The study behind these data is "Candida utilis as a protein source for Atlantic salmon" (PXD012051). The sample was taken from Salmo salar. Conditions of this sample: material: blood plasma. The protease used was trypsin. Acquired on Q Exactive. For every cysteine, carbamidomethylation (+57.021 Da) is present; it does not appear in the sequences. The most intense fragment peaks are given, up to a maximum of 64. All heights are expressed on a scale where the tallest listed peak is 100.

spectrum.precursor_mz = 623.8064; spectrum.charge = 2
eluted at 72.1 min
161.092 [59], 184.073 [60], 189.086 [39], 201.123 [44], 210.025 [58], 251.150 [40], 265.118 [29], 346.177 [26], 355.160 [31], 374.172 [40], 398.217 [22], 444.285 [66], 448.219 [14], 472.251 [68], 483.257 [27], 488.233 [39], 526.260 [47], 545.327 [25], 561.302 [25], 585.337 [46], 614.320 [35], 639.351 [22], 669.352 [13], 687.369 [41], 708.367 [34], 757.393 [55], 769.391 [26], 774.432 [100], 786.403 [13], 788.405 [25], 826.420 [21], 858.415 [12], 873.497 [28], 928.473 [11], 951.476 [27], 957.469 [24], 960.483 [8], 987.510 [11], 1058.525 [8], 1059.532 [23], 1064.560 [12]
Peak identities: 526.260 -> y(5), 639.351 -> y(6) +L, 786.403 -> y(7) +F, 1058.525 -> y(10) +TGN, 189.086 -> b(2) +TS, 858.415 -> b(8), 957.469 -> b(9) +V, 161.092 -> a(2)
Candidate peptides:
#1 TSTGNFLHVGVD (almost certain, 99%)
Modifications: none
Calculated monoisotopic mass: 1245.5990 Da
Error: -0.6 ppm
Cleavages seen: 6 of 11
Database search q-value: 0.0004
Termini: one end was not made by the enzyme
Residues whose order the peaks leave open: T1-S2, T3-N5, G10-D12